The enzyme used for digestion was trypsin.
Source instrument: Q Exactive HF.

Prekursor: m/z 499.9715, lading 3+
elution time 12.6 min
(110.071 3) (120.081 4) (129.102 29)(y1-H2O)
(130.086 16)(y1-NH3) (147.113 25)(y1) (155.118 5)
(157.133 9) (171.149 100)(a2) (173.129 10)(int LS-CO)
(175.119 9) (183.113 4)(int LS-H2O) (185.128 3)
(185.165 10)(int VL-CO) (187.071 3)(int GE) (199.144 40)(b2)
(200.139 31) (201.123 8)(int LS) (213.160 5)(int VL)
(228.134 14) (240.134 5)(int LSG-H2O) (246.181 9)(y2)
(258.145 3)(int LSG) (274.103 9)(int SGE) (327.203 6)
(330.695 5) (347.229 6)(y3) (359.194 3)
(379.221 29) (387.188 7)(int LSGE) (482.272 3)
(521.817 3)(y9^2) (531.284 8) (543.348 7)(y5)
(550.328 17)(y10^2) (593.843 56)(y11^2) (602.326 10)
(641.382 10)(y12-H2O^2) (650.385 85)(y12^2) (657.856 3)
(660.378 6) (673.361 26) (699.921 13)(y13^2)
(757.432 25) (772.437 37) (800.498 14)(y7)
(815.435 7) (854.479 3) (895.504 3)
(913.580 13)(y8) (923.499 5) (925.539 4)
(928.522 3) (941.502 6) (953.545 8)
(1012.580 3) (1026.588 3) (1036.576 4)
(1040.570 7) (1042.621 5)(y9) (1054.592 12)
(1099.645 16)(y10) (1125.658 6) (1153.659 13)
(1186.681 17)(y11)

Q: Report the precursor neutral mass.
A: M = (m/z − 1.00728) × 3 = 1496.893 Da.

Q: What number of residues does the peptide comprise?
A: 14 residues.

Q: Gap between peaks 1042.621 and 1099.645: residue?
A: Delta = 57.024; match: glycine (G) (residue mass 57.021).

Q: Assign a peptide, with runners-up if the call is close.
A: VVLSGEITRPVTVK
Conf.: 0.99